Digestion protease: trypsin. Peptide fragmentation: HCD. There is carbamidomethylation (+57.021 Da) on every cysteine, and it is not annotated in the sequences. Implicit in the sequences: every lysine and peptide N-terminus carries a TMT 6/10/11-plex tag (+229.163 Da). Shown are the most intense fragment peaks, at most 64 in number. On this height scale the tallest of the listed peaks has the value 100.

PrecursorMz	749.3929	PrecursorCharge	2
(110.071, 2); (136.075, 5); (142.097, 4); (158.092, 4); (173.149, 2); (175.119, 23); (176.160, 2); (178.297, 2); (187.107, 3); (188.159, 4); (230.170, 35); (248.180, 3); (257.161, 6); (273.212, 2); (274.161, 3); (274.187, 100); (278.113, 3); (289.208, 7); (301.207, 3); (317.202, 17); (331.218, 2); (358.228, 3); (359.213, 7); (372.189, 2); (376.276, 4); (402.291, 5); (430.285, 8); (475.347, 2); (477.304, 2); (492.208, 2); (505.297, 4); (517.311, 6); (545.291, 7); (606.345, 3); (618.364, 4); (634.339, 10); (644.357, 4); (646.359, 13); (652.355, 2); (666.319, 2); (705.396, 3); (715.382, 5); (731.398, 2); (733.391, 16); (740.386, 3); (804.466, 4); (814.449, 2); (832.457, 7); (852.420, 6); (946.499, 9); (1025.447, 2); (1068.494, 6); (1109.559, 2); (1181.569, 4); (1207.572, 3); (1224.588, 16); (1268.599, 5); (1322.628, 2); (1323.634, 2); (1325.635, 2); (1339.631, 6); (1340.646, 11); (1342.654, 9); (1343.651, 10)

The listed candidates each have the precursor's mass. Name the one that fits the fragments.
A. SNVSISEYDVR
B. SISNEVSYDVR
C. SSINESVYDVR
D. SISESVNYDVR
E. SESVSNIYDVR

Chosen: D (SISESVNYDVR).

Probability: 0.99
Fragment assignments: y2 (274.187); tag ion (230.170); y1 (175.119); b1 (317.202); b9 (1224.588); b5 (733.391); b4 (646.359); b7 (946.499); b2 (430.285); b6 (832.457); a1 (289.208); y9 (1068.494); y2-NH3 (257.161); b3 (517.311); y7 (852.420); a2 (402.291); b5-H2O (715.382); imm. Y (136.075); a4 (618.364); a6 (804.466); y1-NH3 (158.092); y10 (1181.569); b9-NH3 (1207.572); int(NY) (278.113); p-H2O^2 (740.386); a5 (705.396); int(SV) (187.107); y3-NH3 (372.189); b6-H2O (814.449); b8 (1109.559); y5 (666.319); int(VNYD) (492.208)